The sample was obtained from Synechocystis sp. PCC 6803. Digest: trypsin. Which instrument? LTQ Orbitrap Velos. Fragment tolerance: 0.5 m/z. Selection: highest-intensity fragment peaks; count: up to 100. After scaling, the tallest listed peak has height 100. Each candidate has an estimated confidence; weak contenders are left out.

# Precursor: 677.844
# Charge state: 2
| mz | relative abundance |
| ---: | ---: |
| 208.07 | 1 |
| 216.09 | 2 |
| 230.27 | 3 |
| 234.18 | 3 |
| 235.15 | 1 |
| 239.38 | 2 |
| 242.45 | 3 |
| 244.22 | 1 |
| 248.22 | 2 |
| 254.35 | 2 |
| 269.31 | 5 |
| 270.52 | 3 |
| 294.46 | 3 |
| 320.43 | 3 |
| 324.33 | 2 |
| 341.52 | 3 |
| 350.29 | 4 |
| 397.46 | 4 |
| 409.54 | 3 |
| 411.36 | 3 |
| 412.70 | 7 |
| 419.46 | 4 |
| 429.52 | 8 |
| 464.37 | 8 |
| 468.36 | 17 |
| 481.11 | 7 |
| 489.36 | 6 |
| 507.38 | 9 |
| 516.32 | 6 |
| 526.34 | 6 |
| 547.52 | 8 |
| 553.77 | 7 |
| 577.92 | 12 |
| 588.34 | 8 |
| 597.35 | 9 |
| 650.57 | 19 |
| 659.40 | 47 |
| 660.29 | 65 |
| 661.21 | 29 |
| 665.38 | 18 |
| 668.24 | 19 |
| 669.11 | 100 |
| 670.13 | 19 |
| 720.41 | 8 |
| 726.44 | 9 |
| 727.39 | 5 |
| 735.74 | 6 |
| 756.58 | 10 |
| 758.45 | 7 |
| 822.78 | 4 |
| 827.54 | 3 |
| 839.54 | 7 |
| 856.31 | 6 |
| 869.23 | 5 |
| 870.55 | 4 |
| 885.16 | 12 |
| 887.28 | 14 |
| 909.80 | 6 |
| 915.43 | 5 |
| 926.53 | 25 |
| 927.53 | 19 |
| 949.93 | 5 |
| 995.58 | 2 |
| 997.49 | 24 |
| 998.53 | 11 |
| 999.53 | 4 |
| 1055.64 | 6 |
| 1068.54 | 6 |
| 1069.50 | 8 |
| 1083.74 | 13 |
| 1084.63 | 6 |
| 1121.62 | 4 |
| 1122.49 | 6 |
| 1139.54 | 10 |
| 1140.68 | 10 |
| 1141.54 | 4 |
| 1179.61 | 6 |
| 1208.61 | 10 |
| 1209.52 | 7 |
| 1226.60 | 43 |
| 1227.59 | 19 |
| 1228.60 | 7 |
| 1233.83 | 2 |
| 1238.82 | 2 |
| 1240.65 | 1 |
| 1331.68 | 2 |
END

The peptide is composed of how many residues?
Residues: 13.

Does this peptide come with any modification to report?
No.

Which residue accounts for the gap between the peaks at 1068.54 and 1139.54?
The difference is 71.00, which corresponds to alanine (A), residue mass 71.04.

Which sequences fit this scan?
KSAAASIEESFSK (firm, 99%)

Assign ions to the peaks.
234.18 is y2 +SK; 468.36 is y4 +SF; 597.35 is y5 +E; 726.44 is y6 +E; 839.54 is y7 +I; 926.53 is y8 +S; 997.49 is y9 +A; 1068.54 is y10 +A; 1139.54 is y11 +A; 1226.60 is y12 +S; 516.32 is b6; 758.45 is b8 +IE; 1208.61 is b12; 1122.49 is y11-NH3; 269.31 is b3-H2O; 669.11 is prec-H2O++; 727.39 is y6 M+1; 927.53 is y8 M+1; 998.53 is y9 M+1; 1227.59 is y12 M+1

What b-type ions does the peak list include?
b6, b8 and b12.

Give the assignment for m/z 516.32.
m/z 516.32, ion b6, the first 6 residues (KSAAAS), charge 1+.